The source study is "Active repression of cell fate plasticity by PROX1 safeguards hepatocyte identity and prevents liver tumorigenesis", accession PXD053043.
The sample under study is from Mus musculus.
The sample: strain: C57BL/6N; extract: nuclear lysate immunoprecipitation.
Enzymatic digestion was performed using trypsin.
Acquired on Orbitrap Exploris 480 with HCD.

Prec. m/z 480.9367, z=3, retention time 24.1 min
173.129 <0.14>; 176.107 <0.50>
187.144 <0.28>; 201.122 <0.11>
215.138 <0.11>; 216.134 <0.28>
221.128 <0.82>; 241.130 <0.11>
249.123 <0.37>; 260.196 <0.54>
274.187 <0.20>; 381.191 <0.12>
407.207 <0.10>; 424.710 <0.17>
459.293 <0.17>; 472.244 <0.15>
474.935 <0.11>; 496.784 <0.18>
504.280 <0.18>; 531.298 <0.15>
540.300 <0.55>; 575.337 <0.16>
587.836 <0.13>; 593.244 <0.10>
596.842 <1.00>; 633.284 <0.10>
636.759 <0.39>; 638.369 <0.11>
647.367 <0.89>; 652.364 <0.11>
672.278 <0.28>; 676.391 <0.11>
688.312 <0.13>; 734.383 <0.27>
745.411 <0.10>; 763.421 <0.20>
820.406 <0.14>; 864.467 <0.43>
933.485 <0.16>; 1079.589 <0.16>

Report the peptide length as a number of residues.
It contains 13 residues.

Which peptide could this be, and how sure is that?
FTISKTSTTVDLK - 99%

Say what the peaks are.
int. IS-CO 173.13
int. TI-CO 187.14
int. IS 201.12
int. TI 215.14
int. SK 216.13
a2 221.13
b2 249.12
y2 260.20
prec-H2O+++ 474.94
y9++ 496.78
y10-H2O++ 531.30
y10++ 540.30
y5 575.34
y11-H2O++ 587.84
y11++ 596.84
y12++ 647.37
y6 676.39
y7-H2O 745.41
y7 763.42
y8 864.47
y10 1079.59

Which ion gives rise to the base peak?
Identity of m/z 596.842: y11++ - the last 11 residues (ISKTSTTVDLK), charge 2+.

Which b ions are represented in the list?
b2.

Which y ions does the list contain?
y2, y5, y6, y7, y8, y9, y10, y11 and y12.